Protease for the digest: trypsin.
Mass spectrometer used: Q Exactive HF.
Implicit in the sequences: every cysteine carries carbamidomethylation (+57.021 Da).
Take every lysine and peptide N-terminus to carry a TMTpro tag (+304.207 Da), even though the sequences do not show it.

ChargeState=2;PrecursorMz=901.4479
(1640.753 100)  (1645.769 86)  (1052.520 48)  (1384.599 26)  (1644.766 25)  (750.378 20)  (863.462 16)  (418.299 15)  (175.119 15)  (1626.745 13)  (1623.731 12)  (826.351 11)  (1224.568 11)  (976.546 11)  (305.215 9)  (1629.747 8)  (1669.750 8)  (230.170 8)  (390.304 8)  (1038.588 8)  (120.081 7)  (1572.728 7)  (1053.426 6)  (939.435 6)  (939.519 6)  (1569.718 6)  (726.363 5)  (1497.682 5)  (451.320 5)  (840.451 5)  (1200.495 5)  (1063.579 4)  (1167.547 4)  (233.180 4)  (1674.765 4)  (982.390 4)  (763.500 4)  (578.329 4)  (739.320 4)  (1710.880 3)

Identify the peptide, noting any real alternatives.
LCGDLISCFQER
Confidence in the match: 99%

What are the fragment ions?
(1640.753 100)[?]  (1645.769 86)[?]  (1052.520 48)[y8]  (1384.599 26)[y11]  (1644.766 25)[?]  (750.378 20)[b4]  (863.462 16)[b5]  (418.299 15)[b1]  (175.119 15)[y1]  (1626.745 13)[?]  (1623.731 12)[?]  (826.351 11)[y6]  (1224.568 11)[y10]  (976.546 11)[b6]  (305.215 9)[tag ion]  (1629.747 8)[?]  (1669.750 8)[?]  (230.170 8)[?]  (390.304 8)[a1]  (1038.588 8)[?]  (120.081 7)[F immonium]  (1572.728 7)[?]  (1053.426 6)[?]  (939.435 6)[y7]  (939.519 6)[?]  (1569.718 6)[?]  (726.363 5)[?]  (1497.682 5)[?]  (451.320 5)[?]  (840.451 5)[?]  (1200.495 5)[?]  (1063.579 4)[b7]  (1167.547 4)[y9]  (233.180 4)[?]  (1674.765 4)[?]  (982.390 4)[?]  (763.500 4)[?]  (578.329 4)[b2]  (739.320 4)[y5]  (1710.880 3)[?]

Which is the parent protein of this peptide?
Protein kinase C and casein kinase substrate in neurons 3 (Pacsin3, A0A8I6AS02), residues 127 to 138.

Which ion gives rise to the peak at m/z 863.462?
The ion at m/z 863.462 is b5, corresponding to the first 5 residues (LCGDL), charge 1+.